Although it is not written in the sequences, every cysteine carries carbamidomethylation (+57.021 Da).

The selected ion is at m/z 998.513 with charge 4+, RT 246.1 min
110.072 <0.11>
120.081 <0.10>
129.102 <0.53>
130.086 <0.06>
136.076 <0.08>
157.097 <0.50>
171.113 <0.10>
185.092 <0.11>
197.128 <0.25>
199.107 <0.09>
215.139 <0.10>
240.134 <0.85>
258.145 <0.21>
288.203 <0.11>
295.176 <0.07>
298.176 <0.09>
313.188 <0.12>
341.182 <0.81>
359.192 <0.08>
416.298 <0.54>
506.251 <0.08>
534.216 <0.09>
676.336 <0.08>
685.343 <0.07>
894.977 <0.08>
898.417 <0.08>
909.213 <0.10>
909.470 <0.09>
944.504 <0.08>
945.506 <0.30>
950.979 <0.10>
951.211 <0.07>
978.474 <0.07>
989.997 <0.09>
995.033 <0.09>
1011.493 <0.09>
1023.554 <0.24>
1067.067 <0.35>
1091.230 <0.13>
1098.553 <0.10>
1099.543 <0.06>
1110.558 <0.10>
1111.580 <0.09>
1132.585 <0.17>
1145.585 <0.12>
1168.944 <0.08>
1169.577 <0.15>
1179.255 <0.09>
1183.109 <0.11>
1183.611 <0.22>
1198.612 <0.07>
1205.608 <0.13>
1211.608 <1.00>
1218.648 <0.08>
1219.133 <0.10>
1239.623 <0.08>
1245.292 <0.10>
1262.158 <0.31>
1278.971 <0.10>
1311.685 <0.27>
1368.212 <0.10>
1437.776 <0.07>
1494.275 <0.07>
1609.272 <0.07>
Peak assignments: 416.298 -> y(3) +LRK, 894.977 -> y(15) 2+, 945.506 -> y(16) 2+ +T, 995.033 -> y(17) 2+ +V, 1023.554 -> y(18) 2+ +G, 1067.067 -> y(19) 2+ +S, 1132.585 -> y(20) 2+ +M, 1183.109 -> y(21) 2+ +T, 1218.648 -> y(22) 2+ +A, 1262.158 -> y(23) 2+ +S, 1311.685 -> y(24) 2+ +V, 1368.212 -> y(25) 2+ +L, 1091.230 -> y(30) 3+, 1145.585 -> y(31) 3+ +Y, 1179.255 -> y(32) 3+ +T, 1211.608 -> y(33) 3+ +P, 1245.292 -> y(34) 3+ +T, 1278.971 -> y(35) 3+ +T, 157.097 -> b(1) +[Carbamyl]-L, 258.145 -> b(2) +T, 359.192 -> b(3) +T, 685.343 -> b(12) 2+, 130.086 -> y(1)-NH3, 240.134 -> b(2)-H2O, 341.182 -> b(3)-H2O, 676.336 -> b(12)-H2O 2+, 129.102 -> a(1), 171.113 -> internal-TP-CO, 199.107 -> internal-TP, 534.216 -> internal-PTYGD, 110.072 -> imm(H), 120.081 -> imm(F), 136.076 -> imm(Y), 1183.611 -> y(21) 2+ isotope
Potential peptides:
* [Carbamyl]-LTTPTYGDLNHLVSATMSGVTTCLRFPGQLNADLRK | 0.99
Modified residues: carbamylation on the N-terminus | Calculated mass: 3990.0092 Da | Cleavages seen: 18 of 35 | Residues whose order the peaks leave open: G7-H11, T22-D33, L34-K36

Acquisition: Species: Homo sapiens. Sample conditions: material: cell line; strain: SNU119. Enzyme used for proteolysis: trypsin. Peptides were fragmented with HCD.